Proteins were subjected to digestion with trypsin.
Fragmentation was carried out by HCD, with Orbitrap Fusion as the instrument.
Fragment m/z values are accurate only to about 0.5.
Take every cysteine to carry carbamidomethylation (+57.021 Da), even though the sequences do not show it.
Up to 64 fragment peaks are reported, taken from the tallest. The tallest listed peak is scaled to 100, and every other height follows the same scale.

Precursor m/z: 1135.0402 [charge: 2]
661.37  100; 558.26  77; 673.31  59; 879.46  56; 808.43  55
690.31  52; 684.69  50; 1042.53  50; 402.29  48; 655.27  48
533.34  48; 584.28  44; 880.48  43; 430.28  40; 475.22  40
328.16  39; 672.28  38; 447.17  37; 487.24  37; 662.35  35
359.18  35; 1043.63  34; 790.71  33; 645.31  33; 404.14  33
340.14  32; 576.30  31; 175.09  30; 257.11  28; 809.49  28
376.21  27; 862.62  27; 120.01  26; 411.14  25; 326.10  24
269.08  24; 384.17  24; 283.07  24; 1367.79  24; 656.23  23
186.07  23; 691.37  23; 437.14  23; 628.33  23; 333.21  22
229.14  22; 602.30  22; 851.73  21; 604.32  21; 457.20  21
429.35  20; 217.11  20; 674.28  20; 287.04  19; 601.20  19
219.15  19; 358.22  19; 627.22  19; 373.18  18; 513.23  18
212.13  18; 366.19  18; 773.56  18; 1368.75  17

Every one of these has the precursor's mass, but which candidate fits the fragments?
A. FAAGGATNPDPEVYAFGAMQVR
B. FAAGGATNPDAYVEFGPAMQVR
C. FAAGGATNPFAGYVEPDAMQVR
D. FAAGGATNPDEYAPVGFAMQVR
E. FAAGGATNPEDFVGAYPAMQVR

A.

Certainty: 0.99
Peak labels: y1 +R 175.09, y3 +QV 402.29, y4 +M 533.34, y5 +A 604.32, y6 +G 661.37, y7 +F 808.43, y8 +A 879.46, y9 +Y 1042.53, y12 +PEV 1367.79, y12^2 684.69, y14^2 +PD 790.71, b2 +FA 219.15, b5 +AGG 404.14, b6 +A 475.22, b7 +T 576.30, b8 +N 690.31, y2-NH3 257.11, y3-H2O 384.17, b6-H2O 457.20, b7-H2O 558.26, b8-H2O 672.28, b8-NH3 673.31, a5 376.21, y6 M+1 662.35, b8-NH3 M+1 674.28, b8 M+1 691.37, y7 M+1 809.49, y9 M+1 1043.63, y12 M+1 1368.75